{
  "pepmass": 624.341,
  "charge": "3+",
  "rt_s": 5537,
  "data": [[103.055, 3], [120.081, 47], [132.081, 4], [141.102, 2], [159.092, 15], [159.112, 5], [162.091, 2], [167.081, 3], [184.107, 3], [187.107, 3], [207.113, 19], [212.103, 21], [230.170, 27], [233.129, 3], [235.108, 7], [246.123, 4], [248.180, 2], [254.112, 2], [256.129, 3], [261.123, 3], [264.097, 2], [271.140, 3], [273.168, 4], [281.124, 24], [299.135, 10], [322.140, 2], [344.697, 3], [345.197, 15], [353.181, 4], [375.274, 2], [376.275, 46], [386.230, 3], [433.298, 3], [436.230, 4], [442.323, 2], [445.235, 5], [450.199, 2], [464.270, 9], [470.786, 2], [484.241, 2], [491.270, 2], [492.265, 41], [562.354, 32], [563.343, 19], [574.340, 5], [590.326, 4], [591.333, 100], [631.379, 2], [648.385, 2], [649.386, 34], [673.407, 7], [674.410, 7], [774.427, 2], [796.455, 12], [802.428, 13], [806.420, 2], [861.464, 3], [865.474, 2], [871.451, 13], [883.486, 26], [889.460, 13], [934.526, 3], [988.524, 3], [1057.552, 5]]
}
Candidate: [TMT6plex]-DFVPNSVSFSWK[TMT6plex]
Match confidence: near certain, 99%
Not ruled out: none
Modifications: a TMT 6/10/11-plex tag on the N-terminus and a TMT 6/10/11-plex tag on K12 | Intensity explained: 85% | Stretches of unproven order: P4-N5
Ion assignments: y1 376.275; y2 562.354; y3 649.386; y4 796.455; y5 883.486; b1 345.197; b2 492.265; b3 591.333; b5 802.428; b6 889.460; b7 988.524; y2-NH3++ 273.168; y3-H2O 631.379; y5-H2O 865.474; b6-H2O 871.451; b8-H2O 1057.552; a2 464.270; a3 563.343; a6 861.464; SV-CO internal 159.112; PN-CO internal 184.107; SV internal 187.107; SF-CO internal 207.113; PN internal 212.103; SF internal 235.108; PNS-H2O internal 281.124; PNS internal 299.135; SFS internal 322.140; imm. F 120.081; imm. W 159.092; whole tag 230.170

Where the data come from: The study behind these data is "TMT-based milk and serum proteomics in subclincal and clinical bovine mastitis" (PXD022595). Taxon: Bos taurus. Sample details: material: serum. Proteins were digested with trypsin. What were the spectra measured on? Q Exactive.